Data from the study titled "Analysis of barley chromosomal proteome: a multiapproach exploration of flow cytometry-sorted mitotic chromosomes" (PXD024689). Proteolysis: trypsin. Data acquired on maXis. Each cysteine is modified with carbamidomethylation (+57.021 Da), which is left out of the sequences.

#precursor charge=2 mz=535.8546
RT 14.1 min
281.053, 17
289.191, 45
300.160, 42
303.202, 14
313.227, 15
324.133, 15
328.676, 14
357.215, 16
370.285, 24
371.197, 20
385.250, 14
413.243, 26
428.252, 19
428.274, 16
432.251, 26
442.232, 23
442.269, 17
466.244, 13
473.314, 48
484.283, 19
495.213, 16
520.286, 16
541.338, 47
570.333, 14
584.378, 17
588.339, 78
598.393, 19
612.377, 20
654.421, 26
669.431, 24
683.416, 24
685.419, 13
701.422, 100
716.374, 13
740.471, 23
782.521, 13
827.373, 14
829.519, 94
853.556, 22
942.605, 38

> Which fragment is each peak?
289.191: y3, 357.215: internal KLD, 370.285: b3, 371.197: internal DAIA, 385.250: y4-NH3, 413.243: internal LDAI, 428.252: internal KLDA, 473.314: y5, 570.333: y6-H2O, 588.339: y6, 598.393: b5, 669.431: b6, 683.416: y7-H2O, 701.422: y7, 782.521: b7, 829.519: y8, 853.556: b8, 942.605: y9

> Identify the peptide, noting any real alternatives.
KLKLDAIAAK (0.99)

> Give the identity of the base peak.
At m/z 701.422: y7, corresponding to the last 7 residues (LDAIAAK), charge 1+.

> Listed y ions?
y3, y5, y6, y7, y8 and y9.

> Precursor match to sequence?
Expected m/z 535.8502; deviation +8.1 ppm.